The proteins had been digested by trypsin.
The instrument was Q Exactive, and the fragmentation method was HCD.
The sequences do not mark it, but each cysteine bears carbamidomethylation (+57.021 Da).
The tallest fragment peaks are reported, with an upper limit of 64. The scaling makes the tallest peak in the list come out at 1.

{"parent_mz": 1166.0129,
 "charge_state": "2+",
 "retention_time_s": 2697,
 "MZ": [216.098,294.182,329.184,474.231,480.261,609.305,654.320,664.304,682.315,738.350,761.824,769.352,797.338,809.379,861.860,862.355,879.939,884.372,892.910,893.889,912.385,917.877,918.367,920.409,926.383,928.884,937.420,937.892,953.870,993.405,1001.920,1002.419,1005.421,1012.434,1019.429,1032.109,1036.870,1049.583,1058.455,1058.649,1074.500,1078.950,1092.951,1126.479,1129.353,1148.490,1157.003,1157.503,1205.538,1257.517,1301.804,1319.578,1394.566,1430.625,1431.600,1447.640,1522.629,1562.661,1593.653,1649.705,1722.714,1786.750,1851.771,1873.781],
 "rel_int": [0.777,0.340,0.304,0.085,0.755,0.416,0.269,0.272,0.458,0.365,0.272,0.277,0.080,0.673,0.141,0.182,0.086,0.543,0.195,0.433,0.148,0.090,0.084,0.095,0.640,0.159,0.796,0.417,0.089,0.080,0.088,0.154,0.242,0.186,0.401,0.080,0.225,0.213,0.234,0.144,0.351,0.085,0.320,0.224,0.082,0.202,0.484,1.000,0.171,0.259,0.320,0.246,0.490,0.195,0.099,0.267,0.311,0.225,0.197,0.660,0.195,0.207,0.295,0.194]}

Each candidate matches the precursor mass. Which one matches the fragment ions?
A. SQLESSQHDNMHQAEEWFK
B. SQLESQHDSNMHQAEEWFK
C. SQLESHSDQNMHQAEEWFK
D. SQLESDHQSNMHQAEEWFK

The answer is C. Compare the matched b and y ions: 29 for A, 29 for B, 35 for C and 29 for D.

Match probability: 99%
Matched peaks: b2 (216.098), y2 (294.182), b3 (329.184), y3 (480.261), y4 (609.305), a6 (654.320), b6-H2O (664.304), b6 (682.315), y5 (738.350), b13++ (761.824), b7 (769.352), b14++ (797.338), y6 (809.379), b15++ (861.860), b15++ isotope (862.355), b8 (884.372), y14++ (893.889), b16-NH3++ (917.877), y7-NH3 (920.409), b16++ (926.383), y15-NH3++ (928.884), y16-NH3++ (993.405), y16++ (1001.920), y16++ isotope (1002.419), b9 (1012.434), b17++ (1019.429), y17++ (1058.455), y8 (1074.500), b18++ (1092.951), b10 (1126.479), parent-H2O++ (1157.003), parent-NH3++ (1157.503), y9 (1205.538), b11 (1257.517), y10 (1319.578), b12 (1394.566), y11-NH3 (1430.625), y11 (1447.640), b13 (1522.629), y12 (1562.661), b14 (1593.653), y13 (1649.705), b15 (1722.714), y14 (1786.750), b16 (1851.771), y15 (1873.781)